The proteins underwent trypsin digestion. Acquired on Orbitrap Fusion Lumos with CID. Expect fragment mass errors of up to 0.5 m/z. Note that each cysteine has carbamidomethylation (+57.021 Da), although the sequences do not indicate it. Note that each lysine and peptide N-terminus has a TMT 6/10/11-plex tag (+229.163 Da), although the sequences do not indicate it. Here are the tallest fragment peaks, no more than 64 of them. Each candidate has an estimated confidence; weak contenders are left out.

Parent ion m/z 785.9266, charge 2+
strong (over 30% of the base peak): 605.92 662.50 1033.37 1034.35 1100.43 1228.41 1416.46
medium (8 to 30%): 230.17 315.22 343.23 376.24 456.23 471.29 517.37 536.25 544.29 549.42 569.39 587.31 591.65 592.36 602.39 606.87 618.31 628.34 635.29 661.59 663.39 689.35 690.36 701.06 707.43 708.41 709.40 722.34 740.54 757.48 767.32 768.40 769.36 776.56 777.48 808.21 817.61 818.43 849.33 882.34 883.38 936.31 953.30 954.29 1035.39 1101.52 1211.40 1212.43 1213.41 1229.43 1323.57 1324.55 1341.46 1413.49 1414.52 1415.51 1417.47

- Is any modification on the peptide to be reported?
  No, none to report.

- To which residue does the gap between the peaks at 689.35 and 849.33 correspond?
  The residue matching the gap of 159.98 is cysteine (C) with carbamidomethylation, residue mass 160.03.

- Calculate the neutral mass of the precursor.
  Evaluating 2 × (m/z − 1.00728) gives 1569.839 Da.

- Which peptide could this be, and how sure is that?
  IQFACSVCK [confident, 99%]

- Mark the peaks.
  376.24 (y1), 536.25 (y2), 635.29 (y3), 722.34 (y4), 882.34 (y5), 953.30 (y6), 1100.43 (y7), 1228.41 (y8), 343.23 (b1), 471.29 (b2), 618.31 (b3), 689.35 (b4), 849.33 (b5), 605.92 (y8-H2O++), 315.22 (a1), 936.31 (b6 or y6-NH3), 690.36 (b4 iso1), 883.38 (y5 iso1), 954.29 (y6 iso1), 1101.52 (y7 iso1), 1229.43 (y8 iso1)